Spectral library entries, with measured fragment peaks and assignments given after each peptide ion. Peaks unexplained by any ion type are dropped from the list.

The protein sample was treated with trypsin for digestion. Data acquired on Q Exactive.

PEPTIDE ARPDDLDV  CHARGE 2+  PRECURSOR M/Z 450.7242
mass=211.119 y=21.4 label=b2-17
mass=212.103 y=6.7 label=b4-17^2
mass=228.146 y=9.6 label=b2
mass=233.113 y=8.2 label=y2
mass=328.113 y=12.6 label=internal-PDD
mass=440.225 y=16.7 label=b4
mass=555.251 y=100.0 label=b5
mass=640.342 y=5.2 label=a6
mass=668.335 y=14.6 label=b6
mass=783.361 y=41.8 label=b7
Confidence in the match: near certain, 99%

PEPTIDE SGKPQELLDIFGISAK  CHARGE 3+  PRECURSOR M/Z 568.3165
mass=171.113 y=7.4 label=internal-GI
mass=186.124 y=7.4 label=internal-GK
mass=201.123 y=45.7 label=y2-17
mass=218.150 y=24.8 label=y2
mass=226.118 y=44.6 label=internal-PQ
mass=229.118 y=22.1 label=internal-LD
mass=240.134 y=7.3 label=internal-GIS-18
mass=258.144 y=8.0 label=internal-GIS
mass=305.182 y=60.7 label=y3
mass=355.161 y=62.7 label=internal-PQE
mass=418.266 y=7.9 label=y4
mass=433.207 y=7.2 label=internal-DIFG
mass=468.246 y=31.0 label=internal-PQEL
mass=475.286 y=68.3 label=y5
mass=609.295 y=10.6 label=b6-18
mass=622.357 y=86.3 label=y6
mass=627.309 y=100.0 label=b6
mass=735.444 y=14.8 label=y7
mass=740.392 y=62.5 label=b7
mass=850.472 y=48.2 label=y8
mass=963.557 y=11.8 label=y9
mass=968.505 y=42.4 label=b9
Confidence in the match: near certain, 99%

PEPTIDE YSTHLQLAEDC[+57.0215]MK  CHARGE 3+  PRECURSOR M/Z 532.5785
mass=201.086 y=17.0 label=internal-AE
mass=223.107 y=20.2 label=a2
mass=223.155 y=15.8 label=internal-HL-28
mass=239.114 y=31.7 label=internal-TH
mass=242.151 y=16.6 label=internal-LQ
mass=251.150 y=32.0 label=internal-HL
mass=276.065 y=21.3 label=internal-DC[+57.0215]
mass=278.153 y=23.5 label=y2
mass=308.135 y=16.9 label=internal-STH-18
mass=326.146 y=60.5 label=internal-STH
mass=352.196 y=19.2 label=internal-THL
mass=387.097 y=23.6 label=internal-EDC[+57.0215]-18
mass=405.109 y=21.8 label=internal-EDC[+57.0215]
mass=438.184 y=77.5 label=y3
mass=489.207 y=18.5 label=b4
mass=553.211 y=60.6 label=y4
mass=574.298 y=15.5 label=a5
mass=602.291 y=36.8 label=b5
mass=664.239 y=23.2 label=y5-18
mass=682.255 y=79.4 label=y5
mass=730.355 y=48.8 label=b6
mass=753.291 y=100.0 label=y6
mass=866.374 y=54.2 label=y7
mass=977.407 y=66.6 label=y8-17
mass=1107.519 y=52.8 label=y9
Confidence in the match: near certain, 99%